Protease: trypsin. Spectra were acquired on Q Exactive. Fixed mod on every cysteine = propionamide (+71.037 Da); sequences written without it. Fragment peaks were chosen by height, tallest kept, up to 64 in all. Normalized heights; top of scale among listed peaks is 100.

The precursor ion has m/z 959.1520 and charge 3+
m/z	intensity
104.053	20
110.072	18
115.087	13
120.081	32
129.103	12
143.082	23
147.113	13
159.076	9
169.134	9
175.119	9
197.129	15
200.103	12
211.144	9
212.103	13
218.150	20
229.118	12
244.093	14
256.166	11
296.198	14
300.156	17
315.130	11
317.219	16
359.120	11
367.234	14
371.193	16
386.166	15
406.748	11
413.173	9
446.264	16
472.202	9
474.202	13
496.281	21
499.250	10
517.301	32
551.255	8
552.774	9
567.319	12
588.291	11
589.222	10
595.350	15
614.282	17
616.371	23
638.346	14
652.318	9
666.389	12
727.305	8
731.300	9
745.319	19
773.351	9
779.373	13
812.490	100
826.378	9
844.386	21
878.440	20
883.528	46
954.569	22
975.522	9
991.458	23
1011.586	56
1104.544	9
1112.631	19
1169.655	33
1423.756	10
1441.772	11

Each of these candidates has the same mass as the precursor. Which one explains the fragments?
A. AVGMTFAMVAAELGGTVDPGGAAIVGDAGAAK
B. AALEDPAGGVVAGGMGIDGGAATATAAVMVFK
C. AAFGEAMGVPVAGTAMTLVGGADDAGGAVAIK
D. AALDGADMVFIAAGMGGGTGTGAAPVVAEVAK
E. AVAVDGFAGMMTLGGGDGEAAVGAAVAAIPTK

D: AALDGADMVFIAAGMGGGTGTGAAPVVAEVAK.

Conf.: very high
Peak labels:
- y1, 147.113
- y2, 218.150
- y3, 317.219
- y4, 446.264
- y5, 517.301
- y6, 616.371
- y8, 812.490
- y8++, 406.748
- y9, 883.528
- y10, 954.569
- y11, 1011.586
- y12, 1112.631
- y13, 1169.655
- y17, 1441.772
- b2, 143.082
- b3, 256.166
- b4, 371.193
- b6, 499.250
- b7, 614.282
- b8, 745.319
- b9, 844.386
- b10, 991.458
- b11, 1104.544
- y1-H2O, 129.103
- y17-H2O, 1423.756
- b8-H2O, 727.305
- b9-H2O, 826.378
- a2, 115.087
- int. GT, 159.076
- int. PV-CO, 169.134
- int. PV, 197.129
- int. AAG, 200.103
- int. LD, 229.118
- int. DGA, 244.093
- int. PVV, 296.198
- int. ALD, 300.156
- int. DGAD, 359.120
- int. APVV, 367.234
- int. PVVAE, 496.281
- int. PVVAEV, 595.350
- Imm-M, 104.053
- Imm-F, 120.081